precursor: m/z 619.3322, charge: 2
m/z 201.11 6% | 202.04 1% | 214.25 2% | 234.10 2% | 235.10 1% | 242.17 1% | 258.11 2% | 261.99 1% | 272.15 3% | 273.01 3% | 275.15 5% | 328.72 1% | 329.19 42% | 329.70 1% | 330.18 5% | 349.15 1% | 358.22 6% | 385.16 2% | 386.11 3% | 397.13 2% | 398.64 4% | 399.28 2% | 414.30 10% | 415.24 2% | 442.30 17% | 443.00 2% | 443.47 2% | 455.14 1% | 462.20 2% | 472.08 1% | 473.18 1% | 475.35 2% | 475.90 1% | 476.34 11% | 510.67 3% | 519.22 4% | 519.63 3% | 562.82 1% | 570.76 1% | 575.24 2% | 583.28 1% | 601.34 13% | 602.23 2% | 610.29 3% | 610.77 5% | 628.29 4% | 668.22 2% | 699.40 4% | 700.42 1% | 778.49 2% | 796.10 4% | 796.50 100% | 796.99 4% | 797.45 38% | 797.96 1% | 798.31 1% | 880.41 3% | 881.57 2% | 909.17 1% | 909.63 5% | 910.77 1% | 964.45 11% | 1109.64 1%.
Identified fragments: 201.11 b2, 329.19 b3, 358.22 y4, 398.64 y9²⁺, 414.30 a4, 442.30 b4, 519.22 y11²⁺, 610.29 b6, 628.29 y7, 699.40 y8, 700.42 y8+i, 796.50 y9, 880.41 b9, 881.57 b9+i, 909.63 y10, 910.77 y10+i
Leading candidate: AEQIPAGGRPGGK - 0.99
Chemical formula: C52H88N18O17
Monoisotopic mass: 1236.6575 Da
Precursor mass error: -6.2 ppm
Share of listed intensity explained: 57%
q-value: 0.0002
Taxon: Prymnesium parvum

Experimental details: Organism: Prymnesium parvum. For digestion, trypsin was used. Spectra were recorded on Orbitrap Fusion using CID fragmentation. Fragments were measured at unit resolution, so match them within 0.5 m/z.